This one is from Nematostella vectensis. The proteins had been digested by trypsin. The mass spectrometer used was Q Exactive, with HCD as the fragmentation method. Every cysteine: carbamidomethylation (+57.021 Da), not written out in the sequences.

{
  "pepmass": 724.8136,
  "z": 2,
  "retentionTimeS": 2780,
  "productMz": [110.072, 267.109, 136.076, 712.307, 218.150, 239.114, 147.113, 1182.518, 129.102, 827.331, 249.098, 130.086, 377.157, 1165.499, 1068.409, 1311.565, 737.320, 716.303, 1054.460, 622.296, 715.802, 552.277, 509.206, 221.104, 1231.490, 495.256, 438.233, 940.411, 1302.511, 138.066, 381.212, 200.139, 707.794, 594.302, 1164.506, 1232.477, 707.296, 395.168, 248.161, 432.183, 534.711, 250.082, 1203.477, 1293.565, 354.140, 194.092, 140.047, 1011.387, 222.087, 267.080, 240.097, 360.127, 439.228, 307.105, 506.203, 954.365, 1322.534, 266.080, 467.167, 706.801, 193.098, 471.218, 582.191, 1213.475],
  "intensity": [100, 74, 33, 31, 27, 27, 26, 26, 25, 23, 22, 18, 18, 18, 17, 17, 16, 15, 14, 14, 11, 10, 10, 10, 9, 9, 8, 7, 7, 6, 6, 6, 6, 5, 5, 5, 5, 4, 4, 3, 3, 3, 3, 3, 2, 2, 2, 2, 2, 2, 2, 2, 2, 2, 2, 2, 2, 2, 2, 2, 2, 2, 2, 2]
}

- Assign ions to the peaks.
  147.113	y1
218.150	y2
381.212	y3
438.233	y4
495.256	y5
552.277	y6
712.307	y7
827.331	y8
940.411	y9
1054.460	y10
1182.518	y11
1311.565	y12
267.109	b2
395.168	b3
509.206	b4
622.296	b5
737.320	b6
954.365	b8
1011.387	b9
506.203	b9++
1068.409	b10
534.711	b10++
1231.490	b11
1302.511	b12
129.102	y1-H2O
130.086	y1-NH3
200.139	y2-H2O
1164.506	y11-H2O
1165.499	y11-NH3
1293.565	y12-H2O
249.098	b2-H2O
377.157	b3-H2O
1213.475	b11-H2O
239.114	a2
594.302	a5
1203.477	a11
715.802	p-H2O++
716.303	p-NH3++
471.218	int QNID
110.072	imm(H)
136.076	imm(Y)

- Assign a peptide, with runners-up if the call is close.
  HEQNIDCGGGYAK
How sure: high